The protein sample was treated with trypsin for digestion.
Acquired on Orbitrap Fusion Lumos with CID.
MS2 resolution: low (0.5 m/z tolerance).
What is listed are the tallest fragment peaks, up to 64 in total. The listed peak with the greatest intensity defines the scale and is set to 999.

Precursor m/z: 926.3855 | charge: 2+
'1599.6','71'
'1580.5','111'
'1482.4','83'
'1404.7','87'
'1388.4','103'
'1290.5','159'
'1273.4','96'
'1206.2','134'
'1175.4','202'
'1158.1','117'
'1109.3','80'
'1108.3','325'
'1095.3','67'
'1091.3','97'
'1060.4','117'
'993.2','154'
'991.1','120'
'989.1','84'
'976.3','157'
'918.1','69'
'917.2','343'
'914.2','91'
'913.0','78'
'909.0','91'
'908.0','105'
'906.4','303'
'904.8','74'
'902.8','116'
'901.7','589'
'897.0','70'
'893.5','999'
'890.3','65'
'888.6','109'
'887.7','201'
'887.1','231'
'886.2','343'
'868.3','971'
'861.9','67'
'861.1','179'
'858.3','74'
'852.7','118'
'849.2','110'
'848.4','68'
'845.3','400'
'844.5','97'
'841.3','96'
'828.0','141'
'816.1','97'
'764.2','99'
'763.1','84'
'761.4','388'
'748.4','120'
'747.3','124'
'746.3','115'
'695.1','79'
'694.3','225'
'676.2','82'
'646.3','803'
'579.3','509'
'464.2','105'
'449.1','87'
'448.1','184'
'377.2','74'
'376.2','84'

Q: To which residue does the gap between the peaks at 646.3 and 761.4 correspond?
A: Gap 115.1: aspartate (D), residue mass 115.0.

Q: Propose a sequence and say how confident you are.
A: (tmt)-FSDDS(ph)DDDFVQPR [firm, 99%]

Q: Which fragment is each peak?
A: b2 (464.2), b3 (579.3), y5 (646.3), b4-H2O (676.2), b4 (694.3), b4 13C (695.1), y6 (761.4), y7-H2O (858.3), b5 (861.1), precursor-H2O 2+ (917.2), b6 (976.3), b7-H3PO4 (993.2), y9-H3PO4 (1060.4), b7 (1091.3), b8-H3PO4 (1108.3), b8-H3PO4 13C (1109.3), y10-H3PO4 (1175.4), b8 (1206.2), y10 (1273.4), y11-H3PO4 (1290.5), y11 (1388.4), b11 (1580.5)

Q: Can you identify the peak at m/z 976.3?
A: m/z 976.3 is labelled b6, which refers to the first 6 residues (FSDDSD), charge 1+.

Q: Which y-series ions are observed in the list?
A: y5, y6, y10 and y11.